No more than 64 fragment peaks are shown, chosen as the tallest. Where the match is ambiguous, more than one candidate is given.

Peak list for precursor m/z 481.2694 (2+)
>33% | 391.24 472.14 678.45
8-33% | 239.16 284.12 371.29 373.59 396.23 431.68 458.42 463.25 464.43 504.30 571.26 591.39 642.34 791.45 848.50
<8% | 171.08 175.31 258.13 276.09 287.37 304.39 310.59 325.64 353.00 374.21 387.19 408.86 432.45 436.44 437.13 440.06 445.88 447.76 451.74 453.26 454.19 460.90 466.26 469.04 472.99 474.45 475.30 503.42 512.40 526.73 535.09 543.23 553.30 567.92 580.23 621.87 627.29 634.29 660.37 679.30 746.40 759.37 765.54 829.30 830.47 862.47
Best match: IGISSLSER [99%]
Formula: C40H72N12O15; Calculated monoisotopic mass: 960.5240 Da; Mass error: +0.2 ppm; Backbone bonds with an ion: 7 of 8; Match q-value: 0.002; Taxon: Butyrivibrio fibrisolvens; Cleavage: one end was not made by the enzyme; Order taken from the database: S7-E8
Identified fragments: b2 = 171.08, y1 = 175.31, b3 = 284.12, b4 = 371.29, y3-17 = 374.21, y3 = 391.24, y7(2+) = 396.23, b5 = 458.42, precursor-18(2+) = 472.14, y4 = 504.30, b6-18 = 553.30, b6 = 571.26, y5 = 591.39, y6-18 = 660.37, y6 = 678.45, y6 iso1 = 679.30, y7 = 791.45, y8-18 = 830.47, y8 = 848.50

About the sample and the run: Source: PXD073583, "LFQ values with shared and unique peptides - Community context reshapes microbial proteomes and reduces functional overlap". The sample: medium: YCFA medium. Protease used: trypsin. These are CID spectra. Expect fragment mass errors of up to 0.5 m/z.